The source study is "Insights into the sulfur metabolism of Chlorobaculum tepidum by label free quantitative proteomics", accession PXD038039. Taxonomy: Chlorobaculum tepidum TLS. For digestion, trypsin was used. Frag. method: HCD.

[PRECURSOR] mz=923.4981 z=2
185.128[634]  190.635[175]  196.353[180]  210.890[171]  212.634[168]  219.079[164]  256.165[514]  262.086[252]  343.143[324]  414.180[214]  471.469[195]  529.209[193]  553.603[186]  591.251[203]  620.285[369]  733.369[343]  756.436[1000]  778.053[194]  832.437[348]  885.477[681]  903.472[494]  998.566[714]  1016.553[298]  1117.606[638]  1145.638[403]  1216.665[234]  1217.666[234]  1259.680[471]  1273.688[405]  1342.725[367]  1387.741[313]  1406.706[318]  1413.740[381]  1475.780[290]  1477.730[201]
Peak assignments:
185.128 → b2
219.079 → internal AM(+15.99)
256.165 → b3
262.086 → internal M(+15.99)N
756.436 → y7
885.477 → y8
998.566 → y9
1145.638 → y10
1259.680 → y11
1406.706 → y12
1413.740 → y13-CH4SO
1477.730 → y13
Putative IDs:
1. AIALAM(+15.99)NFIEPNVISAR | 99%
Formula: C82H136N22O24S
Monoisotopic mass: 1844.9819 Da
Precursor mass error: -0.1 ppm
Matched intensity: 47%
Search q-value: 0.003
From protein: Zeta-carotene desaturase (CT1414, Q8KCK1)
Order taken from the database: A1-I2, P11-R17